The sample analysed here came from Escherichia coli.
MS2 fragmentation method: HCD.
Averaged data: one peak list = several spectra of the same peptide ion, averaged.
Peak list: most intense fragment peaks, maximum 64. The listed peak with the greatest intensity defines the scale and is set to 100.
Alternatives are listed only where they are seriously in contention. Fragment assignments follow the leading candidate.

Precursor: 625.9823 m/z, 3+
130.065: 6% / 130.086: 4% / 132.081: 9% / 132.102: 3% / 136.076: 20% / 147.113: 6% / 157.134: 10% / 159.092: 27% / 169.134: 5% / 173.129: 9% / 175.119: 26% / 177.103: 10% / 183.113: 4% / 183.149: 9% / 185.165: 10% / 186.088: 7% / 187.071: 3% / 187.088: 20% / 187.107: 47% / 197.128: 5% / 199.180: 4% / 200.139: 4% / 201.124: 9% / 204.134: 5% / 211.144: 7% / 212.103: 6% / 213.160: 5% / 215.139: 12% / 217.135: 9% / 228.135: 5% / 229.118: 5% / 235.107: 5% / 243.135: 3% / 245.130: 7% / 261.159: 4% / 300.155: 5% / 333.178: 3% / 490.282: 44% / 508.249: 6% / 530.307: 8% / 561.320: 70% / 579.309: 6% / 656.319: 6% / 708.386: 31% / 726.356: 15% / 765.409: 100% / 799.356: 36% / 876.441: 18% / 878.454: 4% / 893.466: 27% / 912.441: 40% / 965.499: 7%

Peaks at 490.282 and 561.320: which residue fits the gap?
A residue mass of 71.037, that of alanine (A), matches the observed gap of 71.038.

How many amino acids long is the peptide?
17 residues in total.

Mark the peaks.
- 175.119: y1
- 490.282: y4
- 561.320: y5
- 708.386: y6
- 765.409: y7
- 893.466: y8
- 799.356: b7
- 912.441: b8
- 876.441: y8-NH3
- 186.088: int QG
- 187.071: int DA
- 217.135: int LM-CO
- 245.130: int LM
- 300.155: int DAL
- 159.092: Imm-W

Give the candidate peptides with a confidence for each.
#1 AWAFHDALAQGFAALMR (prob. 99%)

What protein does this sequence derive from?
Carbamoyltransferase HypF (hypF, P30131), residues 665 to 681.

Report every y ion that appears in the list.
y1, y4, y5, y6, y7 and y8.

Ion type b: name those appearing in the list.
b7 and b8.